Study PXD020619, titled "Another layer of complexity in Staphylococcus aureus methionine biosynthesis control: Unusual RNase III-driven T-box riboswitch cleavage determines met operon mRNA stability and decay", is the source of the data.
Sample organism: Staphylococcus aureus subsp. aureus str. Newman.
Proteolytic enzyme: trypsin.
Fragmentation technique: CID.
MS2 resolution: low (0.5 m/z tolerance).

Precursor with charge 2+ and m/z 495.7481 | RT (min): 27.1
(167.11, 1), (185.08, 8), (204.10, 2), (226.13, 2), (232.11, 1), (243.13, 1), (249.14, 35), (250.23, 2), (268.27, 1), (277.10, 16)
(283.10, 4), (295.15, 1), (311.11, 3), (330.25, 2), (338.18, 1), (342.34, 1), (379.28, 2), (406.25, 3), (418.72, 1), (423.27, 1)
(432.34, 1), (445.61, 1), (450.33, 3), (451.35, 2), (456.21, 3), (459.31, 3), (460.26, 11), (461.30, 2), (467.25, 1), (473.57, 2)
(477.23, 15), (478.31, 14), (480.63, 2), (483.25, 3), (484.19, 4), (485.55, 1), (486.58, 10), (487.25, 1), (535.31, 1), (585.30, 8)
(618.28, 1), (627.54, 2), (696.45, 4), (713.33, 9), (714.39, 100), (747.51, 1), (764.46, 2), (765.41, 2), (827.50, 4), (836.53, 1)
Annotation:
249.14  a2
277.10  b2
406.25  b3
456.21  y4
486.58  parent-H2O(2+)
585.30  y5
696.45  y6-H2O
714.39  y6
827.50  y7
Best match: YIEETEAK[+8.0142] - 0.99
Modified residues: a heavy SILAC label on K8
Molecular formula: C37[13C]6H67N7[15N]2O17
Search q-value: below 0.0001
Protein: 2,3-bisphosphoglycerate-independent phosphoglycerate mutase (gpmI, P64269)
Taxon: Staphylococcus aureus